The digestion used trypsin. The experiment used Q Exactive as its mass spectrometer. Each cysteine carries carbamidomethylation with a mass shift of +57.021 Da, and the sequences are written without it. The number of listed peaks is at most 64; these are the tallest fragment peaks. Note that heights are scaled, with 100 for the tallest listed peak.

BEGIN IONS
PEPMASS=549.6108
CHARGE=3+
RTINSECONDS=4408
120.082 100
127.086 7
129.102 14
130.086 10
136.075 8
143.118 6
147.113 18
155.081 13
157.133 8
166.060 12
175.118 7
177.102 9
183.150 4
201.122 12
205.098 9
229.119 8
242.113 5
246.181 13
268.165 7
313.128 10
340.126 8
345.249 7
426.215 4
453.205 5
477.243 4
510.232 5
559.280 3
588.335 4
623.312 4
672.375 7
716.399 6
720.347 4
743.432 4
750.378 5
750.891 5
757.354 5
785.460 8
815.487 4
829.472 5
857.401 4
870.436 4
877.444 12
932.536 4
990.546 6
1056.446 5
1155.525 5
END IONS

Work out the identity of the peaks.
147.113 -> y1 +K; 246.181 -> y2 +V; 345.249 -> y3 +V; 877.444 -> y8; 750.378 -> y14 2+; 205.098 -> b2 +FG; 129.102 -> y1-H2O; 130.086 -> y1-NH3; 177.102 -> a2; 201.122 -> internal-IS; 229.119 -> internal-ID; 340.126 -> internal-SDH; 120.082 -> immonium F

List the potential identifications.
* FGISDHIDSACVVVK | near certain, 99%